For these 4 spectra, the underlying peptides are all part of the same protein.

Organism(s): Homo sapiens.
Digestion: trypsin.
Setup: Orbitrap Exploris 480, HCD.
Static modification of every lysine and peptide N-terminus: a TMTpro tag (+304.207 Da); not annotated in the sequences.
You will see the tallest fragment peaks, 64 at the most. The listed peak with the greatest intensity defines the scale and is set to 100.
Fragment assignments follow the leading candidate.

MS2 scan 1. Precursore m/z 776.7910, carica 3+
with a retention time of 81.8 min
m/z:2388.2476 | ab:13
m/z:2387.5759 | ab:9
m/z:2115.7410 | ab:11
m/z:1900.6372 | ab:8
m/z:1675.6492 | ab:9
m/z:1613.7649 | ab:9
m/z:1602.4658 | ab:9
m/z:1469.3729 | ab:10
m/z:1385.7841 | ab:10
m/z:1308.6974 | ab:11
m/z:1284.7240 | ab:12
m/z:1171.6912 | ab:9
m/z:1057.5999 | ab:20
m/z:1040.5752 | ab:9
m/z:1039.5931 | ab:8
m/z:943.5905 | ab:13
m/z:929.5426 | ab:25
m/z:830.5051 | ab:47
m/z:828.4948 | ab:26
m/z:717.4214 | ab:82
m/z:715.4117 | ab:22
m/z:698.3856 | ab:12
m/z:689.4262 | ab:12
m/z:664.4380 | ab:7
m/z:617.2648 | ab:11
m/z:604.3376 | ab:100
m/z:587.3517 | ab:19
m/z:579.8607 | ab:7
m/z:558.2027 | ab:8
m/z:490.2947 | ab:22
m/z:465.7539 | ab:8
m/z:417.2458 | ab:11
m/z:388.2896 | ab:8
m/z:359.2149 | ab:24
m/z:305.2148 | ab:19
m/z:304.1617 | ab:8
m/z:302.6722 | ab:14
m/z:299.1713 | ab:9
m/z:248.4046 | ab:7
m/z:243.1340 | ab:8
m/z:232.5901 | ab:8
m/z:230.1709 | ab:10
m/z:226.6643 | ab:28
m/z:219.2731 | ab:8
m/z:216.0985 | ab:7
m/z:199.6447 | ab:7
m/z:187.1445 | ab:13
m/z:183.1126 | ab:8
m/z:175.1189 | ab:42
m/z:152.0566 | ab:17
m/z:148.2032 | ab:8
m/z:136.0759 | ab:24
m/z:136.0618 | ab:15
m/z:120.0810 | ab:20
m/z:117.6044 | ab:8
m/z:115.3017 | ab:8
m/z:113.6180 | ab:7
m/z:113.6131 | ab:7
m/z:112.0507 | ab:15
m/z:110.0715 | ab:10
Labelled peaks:
mz,ion
175.1189,y1
304.1617,y2
417.2458,y3
587.3517,y5
715.4117,y6
828.4948,y7
929.5426,y8
1057.5999,y9
1284.7240,y11
1385.7841,y12
490.2947,b2
604.3376,b3
717.4214,b4
830.5051,b5
943.5905,b6
698.3856,y6-17
1039.5931,y9-18
1040.5752,y9-17
689.4262,a4
216.0985,internal TN
243.1340,internal LE
299.1713,internal IQG
305.2148,tag ion
Putative peptide: GQNLLLTNLQTIQGILER
Estimated probability: 99%

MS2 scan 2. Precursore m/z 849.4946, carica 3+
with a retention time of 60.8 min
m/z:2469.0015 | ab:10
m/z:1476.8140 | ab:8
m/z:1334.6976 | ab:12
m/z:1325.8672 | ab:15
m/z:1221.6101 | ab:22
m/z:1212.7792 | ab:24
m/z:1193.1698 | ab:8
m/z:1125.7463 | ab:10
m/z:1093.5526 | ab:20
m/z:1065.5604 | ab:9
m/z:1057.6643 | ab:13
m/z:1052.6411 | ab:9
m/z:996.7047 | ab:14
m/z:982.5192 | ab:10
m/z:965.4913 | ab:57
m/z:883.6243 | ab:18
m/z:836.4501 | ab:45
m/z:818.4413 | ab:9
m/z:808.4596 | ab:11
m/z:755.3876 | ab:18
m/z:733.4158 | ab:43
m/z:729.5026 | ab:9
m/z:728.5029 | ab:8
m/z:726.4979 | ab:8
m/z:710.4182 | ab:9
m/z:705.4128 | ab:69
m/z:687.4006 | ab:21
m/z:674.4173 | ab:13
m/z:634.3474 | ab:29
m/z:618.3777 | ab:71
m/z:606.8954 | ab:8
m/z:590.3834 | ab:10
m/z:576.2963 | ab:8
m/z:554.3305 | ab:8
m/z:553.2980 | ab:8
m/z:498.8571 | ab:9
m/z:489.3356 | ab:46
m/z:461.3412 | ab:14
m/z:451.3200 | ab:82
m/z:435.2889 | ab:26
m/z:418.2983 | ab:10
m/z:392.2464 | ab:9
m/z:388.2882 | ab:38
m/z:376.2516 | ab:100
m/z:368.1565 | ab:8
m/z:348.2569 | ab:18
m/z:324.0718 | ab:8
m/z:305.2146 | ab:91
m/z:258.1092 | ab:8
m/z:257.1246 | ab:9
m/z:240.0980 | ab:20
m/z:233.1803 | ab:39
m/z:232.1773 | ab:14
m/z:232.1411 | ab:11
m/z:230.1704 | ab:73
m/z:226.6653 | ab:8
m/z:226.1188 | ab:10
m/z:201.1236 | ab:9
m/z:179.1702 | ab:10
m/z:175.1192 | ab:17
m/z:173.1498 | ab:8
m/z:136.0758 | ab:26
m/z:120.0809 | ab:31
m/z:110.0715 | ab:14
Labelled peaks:
mz,ion
451.3200,y1
883.6243,y2
996.7047,y3
498.8571,y3^2+
1125.7463,y4
1212.7792,y5
606.8954,y5^2+
1325.8672,y6
376.2516,b1
489.3356,b2
618.3777,b3
705.4128,b4
836.4501,b5
965.4913,b6
1093.5526,b7
1221.6101,b8
1334.6976,b9
687.4006,b4-18
818.4413,b5-18
348.2569,a1
461.3412,a2
590.3834,a3
808.4596,a5
1065.5604,a7
201.1236,internal LS
240.0980,internal EQ-18
257.1246,internal QQ
258.1092,internal EQ
305.2146,tag ion
Putative peptide: AIESMEQQLSELKK
Estimated probability: 99%

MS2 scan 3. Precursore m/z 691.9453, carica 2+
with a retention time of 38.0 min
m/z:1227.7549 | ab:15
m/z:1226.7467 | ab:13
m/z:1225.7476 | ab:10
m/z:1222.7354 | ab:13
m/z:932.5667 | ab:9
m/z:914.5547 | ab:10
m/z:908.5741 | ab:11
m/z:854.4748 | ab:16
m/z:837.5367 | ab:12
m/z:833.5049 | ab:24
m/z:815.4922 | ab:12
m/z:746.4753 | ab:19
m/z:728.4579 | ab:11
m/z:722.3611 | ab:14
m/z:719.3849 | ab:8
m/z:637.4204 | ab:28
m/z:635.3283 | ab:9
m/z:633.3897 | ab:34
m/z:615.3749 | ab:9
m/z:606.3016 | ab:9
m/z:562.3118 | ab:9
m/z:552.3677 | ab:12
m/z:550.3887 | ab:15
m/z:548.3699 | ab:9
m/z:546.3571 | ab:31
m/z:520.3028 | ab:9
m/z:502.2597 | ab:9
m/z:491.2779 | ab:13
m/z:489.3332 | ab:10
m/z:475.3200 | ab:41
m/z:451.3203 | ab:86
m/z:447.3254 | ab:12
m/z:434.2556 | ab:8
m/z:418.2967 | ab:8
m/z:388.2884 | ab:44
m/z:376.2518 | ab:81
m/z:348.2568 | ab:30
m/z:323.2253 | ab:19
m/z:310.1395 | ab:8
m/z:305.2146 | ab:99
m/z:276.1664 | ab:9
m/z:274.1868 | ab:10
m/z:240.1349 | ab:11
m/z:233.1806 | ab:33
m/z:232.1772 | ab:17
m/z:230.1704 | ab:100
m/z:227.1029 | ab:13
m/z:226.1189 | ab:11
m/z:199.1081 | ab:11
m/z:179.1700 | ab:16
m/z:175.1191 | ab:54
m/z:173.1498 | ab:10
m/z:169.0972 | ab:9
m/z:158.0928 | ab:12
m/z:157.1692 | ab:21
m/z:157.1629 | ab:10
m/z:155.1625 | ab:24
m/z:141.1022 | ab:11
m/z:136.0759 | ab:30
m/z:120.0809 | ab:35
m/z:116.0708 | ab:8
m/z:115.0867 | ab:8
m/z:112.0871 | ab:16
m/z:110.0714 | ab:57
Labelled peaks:
mz,ion
451.3203,y1
550.3887,y2
637.4204,y3
837.5367,y5
908.5741,y6
376.2518,b1
475.3200,b2
546.3571,b3
633.3897,b4
746.4753,b5
833.5049,b6
932.5667,b7
615.3749,b4-18
728.4579,b5-18
815.4922,b6-18
914.5547,b7-18
348.2568,a1
447.3254,a2
305.2146,tag ion
Putative peptide: AVASLSVK
Estimated probability: 99%

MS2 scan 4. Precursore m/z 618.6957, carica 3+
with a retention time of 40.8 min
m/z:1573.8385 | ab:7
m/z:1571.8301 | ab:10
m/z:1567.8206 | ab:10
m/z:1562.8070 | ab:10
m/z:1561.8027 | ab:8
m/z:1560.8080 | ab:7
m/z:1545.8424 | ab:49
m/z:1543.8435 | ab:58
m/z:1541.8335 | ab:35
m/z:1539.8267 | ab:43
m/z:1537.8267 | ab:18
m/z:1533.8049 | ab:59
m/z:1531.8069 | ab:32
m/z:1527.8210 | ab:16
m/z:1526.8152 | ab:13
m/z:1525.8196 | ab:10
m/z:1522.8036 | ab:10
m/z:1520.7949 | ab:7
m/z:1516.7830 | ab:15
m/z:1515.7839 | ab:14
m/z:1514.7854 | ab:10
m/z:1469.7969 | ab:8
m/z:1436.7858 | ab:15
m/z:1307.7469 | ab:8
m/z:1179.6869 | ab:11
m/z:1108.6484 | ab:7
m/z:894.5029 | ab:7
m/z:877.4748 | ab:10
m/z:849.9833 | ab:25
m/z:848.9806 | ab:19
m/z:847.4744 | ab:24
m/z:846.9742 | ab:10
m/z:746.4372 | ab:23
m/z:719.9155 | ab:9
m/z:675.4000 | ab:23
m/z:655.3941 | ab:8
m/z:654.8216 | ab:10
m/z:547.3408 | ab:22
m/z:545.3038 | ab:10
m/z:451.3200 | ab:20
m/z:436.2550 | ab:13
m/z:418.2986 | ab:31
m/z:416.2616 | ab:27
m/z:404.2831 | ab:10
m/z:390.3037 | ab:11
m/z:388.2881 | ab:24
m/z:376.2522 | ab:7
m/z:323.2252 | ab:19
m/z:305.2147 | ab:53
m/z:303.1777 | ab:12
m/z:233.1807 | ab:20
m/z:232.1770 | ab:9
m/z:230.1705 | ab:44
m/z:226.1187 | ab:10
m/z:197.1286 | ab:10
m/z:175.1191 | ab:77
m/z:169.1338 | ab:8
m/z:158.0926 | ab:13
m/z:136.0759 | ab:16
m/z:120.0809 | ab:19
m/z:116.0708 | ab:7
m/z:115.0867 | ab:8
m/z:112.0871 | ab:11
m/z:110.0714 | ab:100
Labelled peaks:
mz,ion
175.1191,y1
303.1777,y2
416.2616,y3
545.3038,y4
1108.6484,y6
1179.6869,y7
1307.7469,y8
1436.7858,y9
418.2986,b1
547.3408,b2
675.4000,b3
746.4372,b4
877.4748,b5
655.3941,b6^2+
719.9155,b7^2+
158.0926,y1-17
390.3037,a1
112.0871,R-17 immonium
305.2147,tag ion
Putative peptide: LEQAMKEIQR
Estimated probability: 99%

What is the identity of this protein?
Nucleoprotein TPR (TPR, P12270).